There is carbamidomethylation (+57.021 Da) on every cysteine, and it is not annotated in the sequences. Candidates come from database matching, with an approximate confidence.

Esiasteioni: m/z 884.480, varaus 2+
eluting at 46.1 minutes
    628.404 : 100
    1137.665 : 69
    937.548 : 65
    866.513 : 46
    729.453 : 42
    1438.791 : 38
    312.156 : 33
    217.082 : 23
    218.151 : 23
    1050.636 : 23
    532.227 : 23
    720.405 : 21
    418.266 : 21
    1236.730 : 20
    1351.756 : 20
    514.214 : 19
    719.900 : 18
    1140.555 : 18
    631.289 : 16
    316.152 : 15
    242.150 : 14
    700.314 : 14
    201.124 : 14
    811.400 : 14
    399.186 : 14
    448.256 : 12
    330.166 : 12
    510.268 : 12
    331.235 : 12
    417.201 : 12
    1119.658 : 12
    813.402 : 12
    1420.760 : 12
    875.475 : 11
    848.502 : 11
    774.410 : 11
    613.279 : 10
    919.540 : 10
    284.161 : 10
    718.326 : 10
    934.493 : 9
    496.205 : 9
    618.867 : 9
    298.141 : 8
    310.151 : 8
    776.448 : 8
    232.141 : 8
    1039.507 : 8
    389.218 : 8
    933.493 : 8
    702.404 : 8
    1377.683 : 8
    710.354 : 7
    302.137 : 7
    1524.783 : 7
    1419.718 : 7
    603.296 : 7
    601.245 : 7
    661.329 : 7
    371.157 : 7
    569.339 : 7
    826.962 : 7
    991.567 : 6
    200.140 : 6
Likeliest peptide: N[Deamidated]TISDVSIAHTPLSLAK
P(correct): 99%
Backbone bonds with an ion: 14 of 16
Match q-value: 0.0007
Protein's organism: Galleria mellonella
Neutral mass: 1766.945 Da
Order taken from the database: P12-L13, A16-K17
What each peak is:
    628.404 : 100 = y6
    1137.665 : 69 = y11
    937.548 : 65 = y9
    866.513 : 46 = y8
    729.453 : 42 = y7
    1438.791 : 38 = y14
    312.156 : 33 = b3-H2O
    217.082 : 23 = b2
    218.151 : 23 = y2
    1050.636 : 23 = y10
    532.227 : 23 = b5
    720.405 : 21 = y14++ M+1
    418.266 : 21 = y4
    1236.730 : 20 = y12
    1351.756 : 20 = y13
    514.214 : 19 = b5-H2O
    719.900 : 18 = y14++
    1140.555 : 18 = b11
    631.289 : 16 = b6
    316.152 : 15 = ISD internal
    242.150 : 14 = none
    700.314 : 14 = b7-H2O
    201.124 : 14 = y2-NH3
    811.400 : 14 = none
    399.186 : 14 = b4-H2O
    448.256 : 12 = none
    330.166 : 12 = b3
    510.268 : 12 = none
    331.235 : 12 = y3
    417.201 : 12 = b4
    1119.658 : 12 = y11-H2O
    813.402 : 12 = b8-H2O
    1420.760 : 12 = none
    875.475 : 11 = p-H2O++
    848.502 : 11 = y8-H2O
    774.410 : 11 = none
    613.279 : 10 = b6-H2O
    919.540 : 10 = y9-H2O
    284.161 : 10 = none
    718.326 : 10 = b7
    934.493 : 9 = none
    496.205 : 9 = none
    618.867 : 9 = y12++
    298.141 : 8 = ISD-H2O internal
    310.151 : 8 = AHT internal
    776.448 : 8 = y15++
    232.141 : 8 = none
    1039.507 : 8 = b10
    389.218 : 8 = none
    933.493 : 8 = none
    702.404 : 8 = none
    1377.683 : 8 = none
    710.354 : 7 = b14-H2O++
    302.137 : 7 = SDV internal
    1524.783 : 7 = none
    1419.718 : 7 = b14-H2O
    603.296 : 7 = a6
    601.245 : 7 = none
    661.329 : 7 = none
    371.157 : 7 = none
    569.339 : 7 = y11++
    826.962 : 7 = y16++
    991.567 : 6 = none
    200.140 : 6 = y2-H2O

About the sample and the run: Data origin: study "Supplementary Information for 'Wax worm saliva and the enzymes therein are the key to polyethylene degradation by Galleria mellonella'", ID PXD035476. Sample from Galleria mellonella. Recorded for this sample: material: saliva; time: larva; medium: beeswax. Proteolytic enzyme: trypsin. Spectra were acquired on Q Exactive HF.